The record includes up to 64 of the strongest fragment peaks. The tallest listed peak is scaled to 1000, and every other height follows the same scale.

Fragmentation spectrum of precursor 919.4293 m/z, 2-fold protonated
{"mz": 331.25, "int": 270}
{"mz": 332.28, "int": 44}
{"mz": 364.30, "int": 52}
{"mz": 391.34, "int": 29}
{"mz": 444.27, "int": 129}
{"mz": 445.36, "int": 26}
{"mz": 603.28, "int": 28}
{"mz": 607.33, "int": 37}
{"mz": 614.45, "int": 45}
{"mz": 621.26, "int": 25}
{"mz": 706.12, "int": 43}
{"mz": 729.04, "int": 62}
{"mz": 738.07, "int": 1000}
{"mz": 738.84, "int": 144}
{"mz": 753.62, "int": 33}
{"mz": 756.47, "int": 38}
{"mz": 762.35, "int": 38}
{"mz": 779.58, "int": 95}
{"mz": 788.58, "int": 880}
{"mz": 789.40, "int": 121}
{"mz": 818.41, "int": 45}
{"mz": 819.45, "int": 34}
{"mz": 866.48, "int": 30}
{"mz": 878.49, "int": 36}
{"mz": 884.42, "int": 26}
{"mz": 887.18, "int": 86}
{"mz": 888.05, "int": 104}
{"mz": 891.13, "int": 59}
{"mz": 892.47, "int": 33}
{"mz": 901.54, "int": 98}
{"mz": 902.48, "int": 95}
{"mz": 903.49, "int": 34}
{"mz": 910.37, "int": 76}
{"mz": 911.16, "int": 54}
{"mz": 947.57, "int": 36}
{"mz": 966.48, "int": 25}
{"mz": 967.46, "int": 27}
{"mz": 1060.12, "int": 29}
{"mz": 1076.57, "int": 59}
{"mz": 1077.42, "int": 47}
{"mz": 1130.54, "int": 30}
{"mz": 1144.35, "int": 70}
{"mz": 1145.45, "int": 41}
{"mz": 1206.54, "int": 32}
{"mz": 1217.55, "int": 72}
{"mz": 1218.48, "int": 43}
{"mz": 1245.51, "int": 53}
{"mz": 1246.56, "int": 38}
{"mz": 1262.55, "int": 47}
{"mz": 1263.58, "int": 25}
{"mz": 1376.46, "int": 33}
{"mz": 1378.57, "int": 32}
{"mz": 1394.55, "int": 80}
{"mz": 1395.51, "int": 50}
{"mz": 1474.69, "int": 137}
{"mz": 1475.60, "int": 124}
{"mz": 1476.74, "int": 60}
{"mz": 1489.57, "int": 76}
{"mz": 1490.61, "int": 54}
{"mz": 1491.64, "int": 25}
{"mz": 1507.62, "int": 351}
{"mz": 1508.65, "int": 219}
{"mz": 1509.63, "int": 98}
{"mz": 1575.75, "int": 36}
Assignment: YVTPDGEEEGM(ox)GIIPSK - very high
Chemical formula: C79H124N18O30S | Monoisotopic mass: 1836.8451 Da | Mass error: -0.6 ppm | Matched intensity: 69% | Bonds covered: 11 of 16 | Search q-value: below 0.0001 | Precursor neutral mass: 1836.844 Da | Residues whose order the peaks leave open: Y1-V2, P4-D5, G12-I13, P15-K17
Peaks accounted for: 331.25 (y3), 364.30 (b3), 444.27 (y4), 445.36 (y4 13C), 603.28 (y11 2+), 614.45 (y6), 738.07 (y14 2+), 762.35 (b7), 779.58 (y15-H2O 2+), 788.58 (y15 2+), 818.41 (y8), 910.37 (parent-H2O 2+), 947.57 (y9), 1076.57 (y10), 1077.42 (b10), 1206.54 (b11-H2O), 1245.51 (y12-NH3), 1246.56 (y12-NH3 13C), 1262.55 (y12), 1376.46 (b13-H2O), 1394.55 (b13), 1395.51 (b13 13C), 1474.69 (y14), 1475.60 (y14 13C), 1489.57 (b14-H2O), 1490.61 (b14-H2O 13C), 1507.62 (b14), 1508.65 (b14 13C), 1575.75 (y15)

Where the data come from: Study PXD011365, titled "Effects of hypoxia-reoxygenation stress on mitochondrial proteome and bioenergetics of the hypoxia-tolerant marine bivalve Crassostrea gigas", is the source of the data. The sample originates from Magallana gigas. The sample: material: gill mitochondria; extract: phosphoprotein-enriched mitochondrial proteins. Proteins were subjected to digestion with trypsin. Low-resolution MS/MS; allow 0.5 m/z on fragment masses.